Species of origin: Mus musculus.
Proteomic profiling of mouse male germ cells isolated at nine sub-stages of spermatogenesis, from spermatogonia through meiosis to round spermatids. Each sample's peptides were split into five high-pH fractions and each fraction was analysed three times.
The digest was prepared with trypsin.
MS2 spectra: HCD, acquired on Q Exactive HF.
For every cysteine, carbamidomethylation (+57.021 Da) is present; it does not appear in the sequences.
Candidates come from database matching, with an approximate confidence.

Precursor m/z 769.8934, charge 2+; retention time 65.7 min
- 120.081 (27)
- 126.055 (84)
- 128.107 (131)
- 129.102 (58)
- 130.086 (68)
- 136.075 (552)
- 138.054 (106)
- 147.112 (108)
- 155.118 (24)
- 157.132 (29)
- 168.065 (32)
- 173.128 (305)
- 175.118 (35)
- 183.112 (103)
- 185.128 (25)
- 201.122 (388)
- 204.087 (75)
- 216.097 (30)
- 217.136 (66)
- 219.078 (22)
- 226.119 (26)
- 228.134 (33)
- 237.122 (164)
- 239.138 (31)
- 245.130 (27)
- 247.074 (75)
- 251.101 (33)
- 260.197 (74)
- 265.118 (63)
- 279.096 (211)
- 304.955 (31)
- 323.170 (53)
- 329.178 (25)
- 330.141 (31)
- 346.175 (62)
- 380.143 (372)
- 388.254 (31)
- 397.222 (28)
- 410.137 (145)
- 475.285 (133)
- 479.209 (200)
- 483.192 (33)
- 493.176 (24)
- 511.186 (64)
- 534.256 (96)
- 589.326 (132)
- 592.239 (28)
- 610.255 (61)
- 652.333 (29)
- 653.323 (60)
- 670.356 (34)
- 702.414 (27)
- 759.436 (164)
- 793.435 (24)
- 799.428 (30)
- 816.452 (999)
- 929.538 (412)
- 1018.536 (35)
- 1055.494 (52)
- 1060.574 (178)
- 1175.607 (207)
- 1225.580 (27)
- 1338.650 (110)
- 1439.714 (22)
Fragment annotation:
147.11	y1+
260.20	y2+
388.25	y3+
475.29	y4+
589.33	y5+
702.41	y6+
759.44	y7+
816.45	y8+
929.54	y9+
1060.57	y10+
1175.61	y11+
1338.65	y12+
1439.71	y13+
201.12	b2+
479.21	b4+
610.26	b5+
129.10	y1-H2O+
130.09	y1-NH3+
799.43	y8-NH3+
183.11	b2-H2O+
346.18	b3-H2O+
592.24	b5-H2O+
173.13	a2+
216.10	SQ internal
217.14	MI-CO internal
219.08	DM-CO internal
228.13	LN internal
237.12	TY-CO internal
245.13	MI internal
247.07	DM internal
251.10	YD-CO internal
265.12	TY internal
279.10	YD internal
329.18	SQL internal
330.14	NSQ internal
380.14	TYD internal
410.14	YDM internal
511.19	TYDM internal
136.08	imm Y
Leading candidate: VTYDMIGGLNSQLK, probability 0.99
Formula: C67H111N17O22S; Theoretical neutral mass: 1537.7810 Da; Share of listed intensity explained: 83%; Cleavages seen: 13 of 13; Source protein: ATPase family gene 2 protein homolog A (Afg2a, Q3UMC0); Residues the ladder does not order: none